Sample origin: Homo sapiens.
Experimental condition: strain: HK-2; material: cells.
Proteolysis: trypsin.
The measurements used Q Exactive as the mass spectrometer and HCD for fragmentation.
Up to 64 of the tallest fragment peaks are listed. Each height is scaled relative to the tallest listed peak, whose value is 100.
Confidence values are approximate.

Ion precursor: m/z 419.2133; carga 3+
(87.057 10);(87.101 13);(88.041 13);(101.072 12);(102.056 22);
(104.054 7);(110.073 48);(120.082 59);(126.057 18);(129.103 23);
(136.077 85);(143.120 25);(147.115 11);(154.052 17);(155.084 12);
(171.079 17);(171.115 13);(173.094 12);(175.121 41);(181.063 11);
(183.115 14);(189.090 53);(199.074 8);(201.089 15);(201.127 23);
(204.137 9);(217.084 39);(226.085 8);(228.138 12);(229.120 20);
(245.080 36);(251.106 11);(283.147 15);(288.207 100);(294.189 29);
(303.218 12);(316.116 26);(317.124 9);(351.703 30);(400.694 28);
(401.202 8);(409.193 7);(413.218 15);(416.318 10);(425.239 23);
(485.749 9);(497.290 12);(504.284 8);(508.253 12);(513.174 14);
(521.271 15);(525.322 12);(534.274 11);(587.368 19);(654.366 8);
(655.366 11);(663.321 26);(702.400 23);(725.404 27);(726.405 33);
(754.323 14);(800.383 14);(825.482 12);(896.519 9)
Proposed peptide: QDYFDGNLKR
Match confidence: 0.99
Next best: none close
PTMs: none; Chemical formula: C55H82N16O18; Calculated mass: 1254.5993 Da; Precursor mass error: +14.9 ppm; Matched intensity: 27%; Bonds covered: 5 of 9; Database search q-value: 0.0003; Measured neutral mass: 1254.618 Da; Cleavage: one end was not made by the enzyme; Stretches of unproven order: Q1-Y3, G6-L8
Ion assignments:
87.06  immonium N
88.04  immonium D
101.07  a1
120.08  immonium F
136.08  immonium Y
175.12  y1
226.09  b2-H2O
294.19  y5^2
303.22  y2
351.70  y6^2
425.24  y7^2
587.37  y5
702.40  y6